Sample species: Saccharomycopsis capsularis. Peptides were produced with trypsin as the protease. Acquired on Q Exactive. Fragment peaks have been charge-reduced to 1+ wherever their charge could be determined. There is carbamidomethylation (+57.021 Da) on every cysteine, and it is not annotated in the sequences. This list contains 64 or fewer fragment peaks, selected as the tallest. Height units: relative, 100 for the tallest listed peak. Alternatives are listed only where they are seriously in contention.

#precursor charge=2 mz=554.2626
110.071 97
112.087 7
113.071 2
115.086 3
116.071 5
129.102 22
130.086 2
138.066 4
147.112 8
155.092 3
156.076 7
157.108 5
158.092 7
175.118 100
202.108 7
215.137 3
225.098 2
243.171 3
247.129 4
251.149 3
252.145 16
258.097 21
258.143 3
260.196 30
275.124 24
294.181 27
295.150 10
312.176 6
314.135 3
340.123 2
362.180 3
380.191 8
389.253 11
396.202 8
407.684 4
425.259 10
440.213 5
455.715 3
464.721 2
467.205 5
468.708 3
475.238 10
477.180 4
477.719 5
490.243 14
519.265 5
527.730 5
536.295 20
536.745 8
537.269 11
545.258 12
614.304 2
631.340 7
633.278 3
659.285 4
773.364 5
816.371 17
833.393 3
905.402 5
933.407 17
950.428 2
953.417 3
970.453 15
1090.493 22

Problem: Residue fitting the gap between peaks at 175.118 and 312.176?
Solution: Gap: 137.058 | Match: histidine (H) | Residue mass: 137.059

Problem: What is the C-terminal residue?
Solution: Arginine (R)

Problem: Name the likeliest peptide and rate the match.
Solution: HHSDRYHR
Confidence: confident

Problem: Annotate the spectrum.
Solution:
m/z 175.118: y(1) +R
m/z 312.176: y(2) +H
m/z 475.238: y(3) +Y
m/z 631.340: y(4) +R
m/z 833.393: y(6) +SD
m/z 970.453: y(7) +H
m/z 275.124: b(2) +HH
m/z 477.180: b(4) +SD
m/z 633.278: b(5) +R
m/z 933.407: b(7) +YH
m/z 467.205: b(7) 2+
m/z 157.108: y(1)-H2O
m/z 158.092: y(1)-NH3
m/z 295.150: y(2)-NH3
m/z 614.304: y(4)-NH3
m/z 816.371: y(6)-NH3
m/z 953.417: y(7)-NH3
m/z 247.129: a(2)
m/z 905.402: a(7)
m/z 545.258: parent-H2O 2+
m/z 225.098: internal HS
m/z 340.123: internal HSD
m/z 110.071: immonium H
m/z 112.087: immonium R-NH3

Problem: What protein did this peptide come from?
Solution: Ribosomal 60S subunit protein L32 (DASC09_011300, A0AAV5QFT0, Saccharomycopsis crataegensis), residues 21 to 28.

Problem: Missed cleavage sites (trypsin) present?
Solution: 1; cleavage was missed after R5.